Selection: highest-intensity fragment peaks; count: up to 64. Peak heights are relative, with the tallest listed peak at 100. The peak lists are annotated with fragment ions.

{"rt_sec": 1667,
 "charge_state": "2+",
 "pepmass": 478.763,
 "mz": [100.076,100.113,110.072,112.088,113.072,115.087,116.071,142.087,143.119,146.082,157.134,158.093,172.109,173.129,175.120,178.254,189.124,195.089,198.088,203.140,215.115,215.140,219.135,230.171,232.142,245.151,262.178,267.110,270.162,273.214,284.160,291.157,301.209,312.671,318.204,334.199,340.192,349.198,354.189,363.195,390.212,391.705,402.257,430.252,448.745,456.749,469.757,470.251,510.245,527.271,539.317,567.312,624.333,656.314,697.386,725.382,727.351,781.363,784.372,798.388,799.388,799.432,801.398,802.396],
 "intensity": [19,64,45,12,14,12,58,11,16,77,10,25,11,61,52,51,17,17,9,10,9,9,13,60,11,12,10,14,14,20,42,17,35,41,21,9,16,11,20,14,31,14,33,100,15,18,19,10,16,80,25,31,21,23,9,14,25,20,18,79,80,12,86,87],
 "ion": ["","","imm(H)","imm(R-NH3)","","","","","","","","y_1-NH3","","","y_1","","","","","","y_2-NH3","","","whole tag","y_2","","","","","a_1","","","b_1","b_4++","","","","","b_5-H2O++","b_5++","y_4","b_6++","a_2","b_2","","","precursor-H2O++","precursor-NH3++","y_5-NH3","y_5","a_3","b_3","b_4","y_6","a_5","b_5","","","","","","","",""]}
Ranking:
* [+229.1629]-AEHGTGR	very strong
Bonds covered: 6 of 6
Protein's organism: Desulfitobacterium hafniense
Neutral mass: 955.511 Da
Residues whose order the peaks leave open: none

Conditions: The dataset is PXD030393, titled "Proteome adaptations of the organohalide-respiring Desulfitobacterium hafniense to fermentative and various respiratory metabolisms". The sample comes from Desulfitobacterium hafniense DCB-2. Experimental condition: strain: DCB-2; material: cells; extract: OFF-Gel peptide fraction; fraction: 10. The peptides result from digestion with trypsin. Measured on Orbitrap Fusion Lumos (HCD).